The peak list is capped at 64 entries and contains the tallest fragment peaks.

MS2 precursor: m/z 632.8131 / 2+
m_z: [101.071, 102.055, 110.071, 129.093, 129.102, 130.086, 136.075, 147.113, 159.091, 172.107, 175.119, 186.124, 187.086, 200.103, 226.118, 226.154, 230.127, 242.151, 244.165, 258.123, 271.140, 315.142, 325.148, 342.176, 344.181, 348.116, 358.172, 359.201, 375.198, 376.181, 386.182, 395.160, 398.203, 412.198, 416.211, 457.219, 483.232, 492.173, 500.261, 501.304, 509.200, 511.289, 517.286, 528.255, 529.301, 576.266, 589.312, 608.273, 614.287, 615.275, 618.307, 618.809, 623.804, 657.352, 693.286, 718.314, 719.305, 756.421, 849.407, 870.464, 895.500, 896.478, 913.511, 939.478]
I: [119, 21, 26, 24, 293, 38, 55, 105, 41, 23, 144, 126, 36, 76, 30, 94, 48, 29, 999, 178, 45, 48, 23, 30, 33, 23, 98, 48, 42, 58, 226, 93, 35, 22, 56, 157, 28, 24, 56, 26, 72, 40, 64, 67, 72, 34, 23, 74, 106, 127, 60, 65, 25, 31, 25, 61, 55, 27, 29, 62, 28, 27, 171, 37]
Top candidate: GKTEIQVNC(triox)PK (high)
Modified residues: trioxidation on C9
Formula: C51H89N15O20S
Precursor error: -1.0 ppm
Matched intensity: 51%
Cleavages seen: 8 of 10
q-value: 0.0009
Measured neutral mass: 1263.612 Da
Annotation:
y1	147.113
y2	244.165
y3	395.160
y4	509.200
y5	608.273
y7	849.407
b2	186.124
b4	416.211
b5	529.301
b6	657.352
b7	756.421
b8	870.464
y1-H2O	129.102
y1-NH3	130.086
y2-H2O	226.154
y4-NH3	492.173
y6-NH3	719.305
b4-H2O	398.203
b5-H2O	511.289
a5	501.304
p-H2O^2	623.804
int QVN	342.176
int TEI	344.181
immonium Q	101.071
immonium E	102.055

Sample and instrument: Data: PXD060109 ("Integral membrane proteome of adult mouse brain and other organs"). The sample was taken from Mus musculus. The digesting enzyme was trypsin.